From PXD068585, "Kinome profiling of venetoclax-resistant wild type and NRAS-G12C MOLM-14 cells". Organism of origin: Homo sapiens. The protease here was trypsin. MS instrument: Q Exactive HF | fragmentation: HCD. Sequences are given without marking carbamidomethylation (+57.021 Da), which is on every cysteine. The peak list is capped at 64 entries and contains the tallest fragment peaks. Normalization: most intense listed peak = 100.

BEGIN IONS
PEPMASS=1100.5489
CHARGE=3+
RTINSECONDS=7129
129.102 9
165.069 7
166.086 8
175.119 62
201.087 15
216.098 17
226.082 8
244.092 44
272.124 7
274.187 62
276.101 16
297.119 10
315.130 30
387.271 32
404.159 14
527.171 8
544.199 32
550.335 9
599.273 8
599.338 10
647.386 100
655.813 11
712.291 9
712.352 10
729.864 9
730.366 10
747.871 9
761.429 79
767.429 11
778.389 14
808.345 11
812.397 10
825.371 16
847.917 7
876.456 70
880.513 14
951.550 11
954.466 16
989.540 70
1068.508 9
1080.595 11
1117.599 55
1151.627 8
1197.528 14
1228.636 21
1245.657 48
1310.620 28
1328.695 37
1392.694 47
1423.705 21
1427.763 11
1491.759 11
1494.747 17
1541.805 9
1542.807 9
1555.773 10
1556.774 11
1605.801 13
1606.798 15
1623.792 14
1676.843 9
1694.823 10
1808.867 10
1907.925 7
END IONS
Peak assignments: 175.119 -> y1, 201.087 -> internal-EA, 216.098 -> a2, 226.082 -> b2-18, 244.092 -> b2, 272.124 -> internal-AEA, 274.187 -> y2, 276.101 -> internal-M(ox)Q, 297.119 -> b3-18, 315.130 -> b3, 387.271 -> y3, 404.159 -> internal-M(ox)QQ, 527.171 -> b5-17, 544.199 -> b5, 550.335 -> y4, 599.273 -> b11^2+, 647.386 -> y5, 655.813 -> b12^2+, 712.291 -> b7, 712.352 -> b13^2+, 747.871 -> b14^2+, 761.429 -> y6, 808.345 -> b8-17, 812.397 -> b15^2+, 825.371 -> b8, 847.917 -> b16^2+, 876.456 -> y7, 954.466 -> b18^2+, 989.540 -> y8, 1117.599 -> y9, 1197.528 -> b11, 1228.636 -> y10-17, 1245.657 -> y10, 1310.620 -> b12, 1328.695 -> y11-64, 1392.694 -> y11, 1423.705 -> b13, 1427.763 -> y12-64, 1491.759 -> y12, 1494.747 -> b14, 1541.805 -> y13-64, 1542.807 -> y13-64 isotope, 1605.801 -> y13, 1606.798 -> y13 isotope, 1623.792 -> b15, 1676.843 -> y14, 1694.823 -> b16, 1808.867 -> b17, 1907.925 -> b18
Possible peptides:
  NEANDPALKDELLAEANVM(ox)QQLDNPYIVR (prob. 0.99)
Chemical formula: C141H227N39O50S
Intensity explained: 89%
Bonds covered: 23 of 28
Protein match: Tyrosine-protein kinase SYK (SYK, P43405)
Species: Homo sapiens
Measured neutral mass: 3298.625 Da
Order not shown by the fragments: N1-E2, N4-D5, P6-A7, K9-E11